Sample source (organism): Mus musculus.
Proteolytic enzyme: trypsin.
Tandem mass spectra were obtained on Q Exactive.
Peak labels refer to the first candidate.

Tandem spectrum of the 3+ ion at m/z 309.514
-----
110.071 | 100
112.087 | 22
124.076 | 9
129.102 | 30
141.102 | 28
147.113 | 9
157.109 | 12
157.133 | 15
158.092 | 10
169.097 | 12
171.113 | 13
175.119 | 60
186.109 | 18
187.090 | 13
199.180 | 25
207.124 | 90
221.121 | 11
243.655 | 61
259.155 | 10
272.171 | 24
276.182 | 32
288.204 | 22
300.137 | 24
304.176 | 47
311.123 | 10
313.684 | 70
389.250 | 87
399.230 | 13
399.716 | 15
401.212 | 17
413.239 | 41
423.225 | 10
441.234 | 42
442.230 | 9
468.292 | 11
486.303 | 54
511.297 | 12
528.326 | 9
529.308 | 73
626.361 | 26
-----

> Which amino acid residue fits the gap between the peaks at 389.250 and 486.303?
Gap: 97.053 | Match: proline (P) | Residue mass: 97.053

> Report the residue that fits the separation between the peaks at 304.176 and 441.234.
Peak-to-peak difference 137.058; matches histidine (H), residue mass 137.059.

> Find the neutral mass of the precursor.
M = (m/z − 1.00728) × 3 = 925.520 Da.

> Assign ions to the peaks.
110.071 is imm. H, 112.087 is imm. R-NH3, 157.109 is y1-H2O, 158.092 is y1-NH3, 175.119 is y1, 221.121 is b3^2+, 243.655 is y4^2+, 276.182 is a2, 288.204 is y2, 304.176 is b2, 389.250 is y3, 413.239 is a3, 423.225 is b3-H2O, 441.234 is b3, 468.292 is y4-H2O, 486.303 is y4

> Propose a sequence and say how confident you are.
1) RFHPTLR: 99%

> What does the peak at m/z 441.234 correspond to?
The peak at m/z 441.234 comes from b3, that is, the first 3 residues (RFH), charge 1+.

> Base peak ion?
m/z 110.071: imm. H, the immonium ion of histidine.

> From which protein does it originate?
28S rRNA (cytosine-C(5))-methyltransferase (Nop2, Q922K7), residues 543 to 549.

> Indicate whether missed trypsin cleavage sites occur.
1, located after R1.